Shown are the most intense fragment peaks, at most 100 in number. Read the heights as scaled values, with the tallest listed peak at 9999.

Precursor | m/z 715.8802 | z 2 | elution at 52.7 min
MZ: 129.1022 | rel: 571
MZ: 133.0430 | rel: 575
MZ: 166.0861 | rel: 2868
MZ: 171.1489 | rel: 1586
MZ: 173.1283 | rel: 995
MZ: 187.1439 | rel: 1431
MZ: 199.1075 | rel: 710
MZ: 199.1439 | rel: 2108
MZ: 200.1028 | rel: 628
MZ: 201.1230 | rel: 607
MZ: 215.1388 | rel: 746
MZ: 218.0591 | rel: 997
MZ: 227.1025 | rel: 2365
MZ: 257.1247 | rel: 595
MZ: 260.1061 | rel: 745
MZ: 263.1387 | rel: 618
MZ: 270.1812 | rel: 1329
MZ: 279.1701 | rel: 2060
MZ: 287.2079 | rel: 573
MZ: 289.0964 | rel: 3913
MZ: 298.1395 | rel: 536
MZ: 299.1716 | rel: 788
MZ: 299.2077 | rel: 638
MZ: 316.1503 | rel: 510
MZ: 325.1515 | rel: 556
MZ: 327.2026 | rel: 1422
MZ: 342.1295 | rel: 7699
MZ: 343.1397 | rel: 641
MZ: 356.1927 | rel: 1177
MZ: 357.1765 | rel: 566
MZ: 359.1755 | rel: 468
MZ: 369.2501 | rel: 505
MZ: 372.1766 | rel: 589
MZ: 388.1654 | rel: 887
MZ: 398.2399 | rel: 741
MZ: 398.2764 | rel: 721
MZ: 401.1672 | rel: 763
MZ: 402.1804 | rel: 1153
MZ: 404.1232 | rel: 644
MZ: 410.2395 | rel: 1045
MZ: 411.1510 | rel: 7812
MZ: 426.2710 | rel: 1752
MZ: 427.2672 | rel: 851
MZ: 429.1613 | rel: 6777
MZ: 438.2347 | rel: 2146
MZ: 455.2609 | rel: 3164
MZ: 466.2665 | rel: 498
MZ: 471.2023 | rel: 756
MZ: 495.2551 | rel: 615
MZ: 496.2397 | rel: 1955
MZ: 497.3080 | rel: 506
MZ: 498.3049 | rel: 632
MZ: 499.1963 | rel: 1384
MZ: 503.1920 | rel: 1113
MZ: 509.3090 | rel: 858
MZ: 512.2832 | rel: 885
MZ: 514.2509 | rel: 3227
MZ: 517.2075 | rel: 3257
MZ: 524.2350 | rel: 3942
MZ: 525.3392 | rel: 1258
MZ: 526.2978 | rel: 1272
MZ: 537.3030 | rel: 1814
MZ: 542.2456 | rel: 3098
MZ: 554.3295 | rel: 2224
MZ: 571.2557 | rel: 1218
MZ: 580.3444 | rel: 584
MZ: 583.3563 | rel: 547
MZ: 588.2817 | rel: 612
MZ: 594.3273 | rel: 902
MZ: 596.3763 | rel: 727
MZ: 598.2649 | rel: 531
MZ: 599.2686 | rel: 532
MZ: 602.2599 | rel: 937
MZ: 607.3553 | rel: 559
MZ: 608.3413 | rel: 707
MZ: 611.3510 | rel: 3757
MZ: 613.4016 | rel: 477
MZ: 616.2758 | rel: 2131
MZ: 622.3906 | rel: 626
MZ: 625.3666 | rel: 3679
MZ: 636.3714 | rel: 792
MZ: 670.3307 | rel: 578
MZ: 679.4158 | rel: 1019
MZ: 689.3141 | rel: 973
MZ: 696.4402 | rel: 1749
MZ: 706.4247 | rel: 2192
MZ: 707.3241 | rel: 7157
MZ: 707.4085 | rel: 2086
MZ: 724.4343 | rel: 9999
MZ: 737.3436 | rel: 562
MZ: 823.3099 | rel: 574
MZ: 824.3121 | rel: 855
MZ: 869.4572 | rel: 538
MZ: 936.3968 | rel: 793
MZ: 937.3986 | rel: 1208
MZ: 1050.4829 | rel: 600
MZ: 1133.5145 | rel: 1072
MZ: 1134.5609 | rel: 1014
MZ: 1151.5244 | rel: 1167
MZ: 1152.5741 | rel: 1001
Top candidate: VVAQGVGIPEDSIF
How sure: 0.99
Mods: none
Formula: C65H103N15O21
Calculated monoisotopic mass: 1429.7453 Da
Bonds covered: 9 of 13
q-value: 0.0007
Protein: Protein AMBP (AMBP, P02760)
Location: 167-180
Peptide ends: one end was not made by the enzyme
Residues whose order the peaks leave open: P9-S12
Identified fragments: 166.0861 [y1], 171.1489 [a2], 199.1439 [b2], 257.1247 [int(AQG)], 270.1812 [b3], 279.1701 [y2], 298.1395 [int(DSI-18)], 299.1716 [int(VAQ)], 316.1503 [int(DSI)], 327.2026 [int(GVGI)], 342.1295 [int(PED)], 356.1927 [int(VAQG)], 398.2399 [b4], 427.2672 [a5], 429.1613 [int(PEDS)], 438.2347 [b5-17], 455.2609 [b5], 537.3030 [b6-17], 542.2456 [int(PEDSI)], 554.3295 [b6], 583.3563 [a7], 594.3273 [b7-17], 611.3510 [b7], 689.3141 [y6-18], 696.4402 [a8], 706.4247 [b8-18], 707.3241 [y6], 707.4085 [b8-17], 724.4343 [b8]

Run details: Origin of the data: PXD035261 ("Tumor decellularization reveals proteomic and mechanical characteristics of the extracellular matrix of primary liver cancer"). Taxonomy: Homo sapiens. Cleavage enzyme: trypsin. Mass spectrometer Orbitrap Fusion Lumos, fragmentation HCD.